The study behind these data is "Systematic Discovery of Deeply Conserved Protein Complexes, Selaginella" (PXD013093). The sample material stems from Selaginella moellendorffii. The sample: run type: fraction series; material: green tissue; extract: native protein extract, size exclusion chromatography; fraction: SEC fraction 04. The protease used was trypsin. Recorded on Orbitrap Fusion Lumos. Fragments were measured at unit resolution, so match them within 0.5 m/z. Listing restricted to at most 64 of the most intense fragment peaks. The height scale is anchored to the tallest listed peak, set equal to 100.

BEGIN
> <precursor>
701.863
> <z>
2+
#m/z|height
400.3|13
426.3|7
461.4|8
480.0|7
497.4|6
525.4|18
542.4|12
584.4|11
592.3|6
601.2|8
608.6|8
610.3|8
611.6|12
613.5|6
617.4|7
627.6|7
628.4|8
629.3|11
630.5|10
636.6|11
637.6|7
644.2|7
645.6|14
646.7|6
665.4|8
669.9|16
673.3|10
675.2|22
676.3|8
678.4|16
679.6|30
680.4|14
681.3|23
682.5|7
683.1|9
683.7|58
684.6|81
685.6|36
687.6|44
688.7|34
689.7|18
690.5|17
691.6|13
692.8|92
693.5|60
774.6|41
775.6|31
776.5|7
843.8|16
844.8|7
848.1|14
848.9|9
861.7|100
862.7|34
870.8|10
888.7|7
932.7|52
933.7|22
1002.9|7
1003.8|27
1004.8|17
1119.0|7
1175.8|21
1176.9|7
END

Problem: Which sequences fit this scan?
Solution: LNGDAASSPSTAAIK [confident, 99%]

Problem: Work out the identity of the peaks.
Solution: 400.3 (b4+); 525.4 (b6-NH3+); 542.4 (b6+); 645.6 (y14++); 687.6 (y7+); 692.8 (prec-H2O++); 774.6 (y8+); 861.7 (y9+); 862.7 (y9+ isotope); 932.7 (y10+); 933.7 (y10+ isotope); 1003.8 (y11+); 1004.8 (y11+ isotope); 1175.8 (y13+); 1176.9 (y13+ isotope)

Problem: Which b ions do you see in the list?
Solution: b4 and b6.

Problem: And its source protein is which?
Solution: GS catalytic domain-containing protein (SELMODRAFT_168945, D8R856), residues 386 to 400; it is shared, with other genes numbering 1.

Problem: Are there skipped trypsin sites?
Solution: Count: 0.